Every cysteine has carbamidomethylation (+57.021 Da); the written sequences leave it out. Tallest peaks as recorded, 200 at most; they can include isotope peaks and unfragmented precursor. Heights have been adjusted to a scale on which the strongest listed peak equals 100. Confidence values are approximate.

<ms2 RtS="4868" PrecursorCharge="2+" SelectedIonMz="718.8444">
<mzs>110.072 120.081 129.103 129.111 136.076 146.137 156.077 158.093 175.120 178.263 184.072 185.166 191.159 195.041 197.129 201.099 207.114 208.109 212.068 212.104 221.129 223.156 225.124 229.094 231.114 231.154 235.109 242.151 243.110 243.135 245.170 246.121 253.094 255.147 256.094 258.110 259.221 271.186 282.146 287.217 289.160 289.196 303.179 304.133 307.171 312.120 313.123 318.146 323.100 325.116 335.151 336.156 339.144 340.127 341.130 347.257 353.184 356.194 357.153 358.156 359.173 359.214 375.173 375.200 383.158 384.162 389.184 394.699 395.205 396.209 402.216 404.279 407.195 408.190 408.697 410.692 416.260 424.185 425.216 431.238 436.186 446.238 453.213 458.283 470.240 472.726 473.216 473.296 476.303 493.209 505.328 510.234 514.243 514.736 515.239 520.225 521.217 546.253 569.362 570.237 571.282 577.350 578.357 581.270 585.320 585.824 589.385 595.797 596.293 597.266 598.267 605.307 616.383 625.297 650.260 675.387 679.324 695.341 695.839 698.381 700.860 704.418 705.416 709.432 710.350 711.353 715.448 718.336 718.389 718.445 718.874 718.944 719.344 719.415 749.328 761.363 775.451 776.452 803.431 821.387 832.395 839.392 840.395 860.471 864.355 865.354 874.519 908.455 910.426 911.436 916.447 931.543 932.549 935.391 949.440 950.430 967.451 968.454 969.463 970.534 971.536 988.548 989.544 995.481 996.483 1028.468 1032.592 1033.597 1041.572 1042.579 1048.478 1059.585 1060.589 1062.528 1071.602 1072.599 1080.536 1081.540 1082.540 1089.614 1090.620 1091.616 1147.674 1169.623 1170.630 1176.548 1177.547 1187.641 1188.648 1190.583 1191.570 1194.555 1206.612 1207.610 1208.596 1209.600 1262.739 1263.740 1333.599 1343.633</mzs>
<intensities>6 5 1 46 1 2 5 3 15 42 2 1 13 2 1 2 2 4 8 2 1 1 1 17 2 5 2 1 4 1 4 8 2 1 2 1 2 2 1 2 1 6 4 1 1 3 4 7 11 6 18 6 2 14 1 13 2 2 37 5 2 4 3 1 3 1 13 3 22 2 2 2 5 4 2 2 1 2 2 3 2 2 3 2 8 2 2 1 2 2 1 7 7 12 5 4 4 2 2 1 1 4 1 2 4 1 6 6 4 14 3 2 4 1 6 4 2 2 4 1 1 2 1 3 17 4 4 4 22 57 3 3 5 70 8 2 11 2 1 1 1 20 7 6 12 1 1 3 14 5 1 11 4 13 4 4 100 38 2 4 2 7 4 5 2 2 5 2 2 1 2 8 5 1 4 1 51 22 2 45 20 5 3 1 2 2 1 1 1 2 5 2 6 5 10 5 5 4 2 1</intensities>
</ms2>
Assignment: NNQLGAEISDGYR [0.99]
Mods: none; Molecular formula: C59H93N19O23; Theoretical neutral mass: 1435.6692 Da; Intensity explained: 38%; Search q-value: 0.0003; Protein: Hypothetical conserved protein (RHE_CH03157, Q2K5G3); Organism: Rhizobium etli; Neutral mass: 1435.674 Da; Residues the ladder does not order: G11-Y12
Peak assignments: y9 967.451, y10 1080.536, y9 isotope 968.454, b3 357.153, y10 isotope 1081.540, y3 395.205, y7 839.392, y6 710.350, b2 229.094, y1 175.120, y8 910.426, b3-NH3 340.127, y5 597.266, y11 1208.596, b2-NH3 212.068, b4 470.240, y4 510.234, y7 isotope 840.395, y11-H2O++ 595.797, b3 isotope 358.156, y11 isotope 1209.600, y11-NH3 1191.570, y8 isotope 911.436, internal NQ 243.110, y11-H2O++ isotope 596.293, y9-NH3 950.430, y9-H2O 949.440, y6 isotope 711.353, y1-NH3 158.093, y5 isotope 598.267, b4-NH3 453.213, y9 2nd isotope 969.463, y4-NH3 493.209, y3 isotope 396.209, y10 2nd isotope 1082.540, b6-NH3 581.270, internal NQL 356.194, b3-H2O 339.144, a2 201.099, y11-H2O 1190.583, y10-H2O 1062.528, internal GAE 258.110, internal EI 243.135, y7-H2O 821.387, b3-NH3 isotope 341.130, internal EI-H2O 225.124, internal QL 242.151, imm Y 136.076

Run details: Taxonomy: Rhizobium etli CFN 42. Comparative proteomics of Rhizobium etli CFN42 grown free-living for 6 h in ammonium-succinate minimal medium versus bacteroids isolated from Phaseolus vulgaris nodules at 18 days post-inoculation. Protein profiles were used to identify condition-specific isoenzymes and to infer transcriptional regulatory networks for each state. Experimental condition: strain: CFN42; material: bacteroids from root nodules; setting: symbiosis with Phaseolus vulgaris; time: 18 days post-inoculation. Digest: trypsin. Fragmentation: HCD; instrument: LTQ.